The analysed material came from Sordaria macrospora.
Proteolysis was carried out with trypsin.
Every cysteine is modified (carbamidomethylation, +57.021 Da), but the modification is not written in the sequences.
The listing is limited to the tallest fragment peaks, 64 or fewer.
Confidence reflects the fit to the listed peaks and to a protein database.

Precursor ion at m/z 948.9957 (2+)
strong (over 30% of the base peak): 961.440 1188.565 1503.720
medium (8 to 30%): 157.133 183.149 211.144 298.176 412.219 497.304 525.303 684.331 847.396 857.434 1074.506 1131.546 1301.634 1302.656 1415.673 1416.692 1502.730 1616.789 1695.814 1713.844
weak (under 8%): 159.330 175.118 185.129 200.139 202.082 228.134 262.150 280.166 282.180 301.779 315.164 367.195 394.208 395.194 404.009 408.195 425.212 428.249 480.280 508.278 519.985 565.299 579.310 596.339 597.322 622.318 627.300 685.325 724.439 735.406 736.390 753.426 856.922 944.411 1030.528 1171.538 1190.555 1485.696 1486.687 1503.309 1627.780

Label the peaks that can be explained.
175.118 [y1 +R]; 262.150 [y2 +S]; 425.212 [y3 +Y]; 627.300 [y5 +TT]; 684.331 [y6 +G]; 847.396 [y7 +Y]; 961.440 [y8 +N]; 1074.506 [y9 +I]; 1131.546 [y10 +G]; 1188.565 [y11 +G]; 1301.634 [y12 +L]; 1415.673 [y13 +N]; 1502.730 [y14 +S]; 856.922 [y16²⁺ +PL]; 185.129 [b2 +AI]; 282.180 [b3 +P]; 596.339 [b6 +LSN]; 408.195 [y3-NH3]; 944.411 [y8-NH3]; 1171.538 [y11-NH3]; 1485.696 [y14-NH3]; 1695.814 [y16-NH3]; 579.310 [b6-NH3]; 157.133 [a2]; 183.149 [IP-CO internal]; 200.139 [NL-CO internal]; 202.082 [SN internal]; 211.144 [IP internal]; 228.134 [NL internal]; 280.166 [PLS-H2O internal]; 298.176 [PLS internal]; 315.164 [LSN internal]; 412.219 [PLSN internal]; 428.249 [LSNL internal]; 525.303 [PLSNL internal]; 1486.687 [y14-NH3 M+1]

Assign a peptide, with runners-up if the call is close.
{"AIPLSNLGGINYGTTYSR": "99%"}

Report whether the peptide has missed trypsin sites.
The peptide contains none.

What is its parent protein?
Carboxylesterase type B domain-containing protein (SMACR_06703, A0A8S8ZV89), residues 399 to 416.